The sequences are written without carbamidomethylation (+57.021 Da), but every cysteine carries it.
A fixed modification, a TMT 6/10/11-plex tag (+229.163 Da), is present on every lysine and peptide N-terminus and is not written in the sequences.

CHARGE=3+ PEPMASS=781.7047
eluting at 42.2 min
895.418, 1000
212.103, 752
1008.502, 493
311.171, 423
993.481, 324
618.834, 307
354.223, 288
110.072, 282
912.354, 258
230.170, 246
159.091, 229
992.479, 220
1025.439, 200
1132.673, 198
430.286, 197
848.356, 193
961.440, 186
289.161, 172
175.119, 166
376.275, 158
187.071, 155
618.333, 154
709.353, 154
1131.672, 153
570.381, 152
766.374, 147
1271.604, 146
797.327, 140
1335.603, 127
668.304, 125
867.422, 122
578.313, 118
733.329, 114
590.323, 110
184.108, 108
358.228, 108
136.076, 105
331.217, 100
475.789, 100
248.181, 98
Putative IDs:
#1 QYGMGEIPNVIDSM(ox)QMER - 50%
#2 QYGMGEIPNVIDSMQM(ox)ER - 45%
The doubt is over which residue is modified.
Measured neutral mass: 2342.092 Da
Matched peaks (best match): y1 175.119 | y6 797.327 | y7 912.354 | y8 1025.439 | y11 1335.603 | y11 2+ 668.304 | b1 358.228 | b3 578.313 | b4 709.353 | b5 766.374 | b6 895.418 | b7 1008.502 | y6-CH4SO 733.329 | y7-CH4SO 848.356 | y8-CH4SO 961.440 | y11-CH4SO 1271.604 | a6 867.422 | int. PNV 311.171 | imm. Y 136.076 | intact tag 230.170

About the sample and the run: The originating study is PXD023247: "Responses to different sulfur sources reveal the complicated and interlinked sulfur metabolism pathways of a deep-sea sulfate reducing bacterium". The biological source of the sample is Oceanidesulfovibrio marinus. Sample details: run type: fraction series; strain: CS1; material: cells. Digestion was done with trypsin. Mass spectrometer: Q Exactive Plus. Fragmentation method: HCD.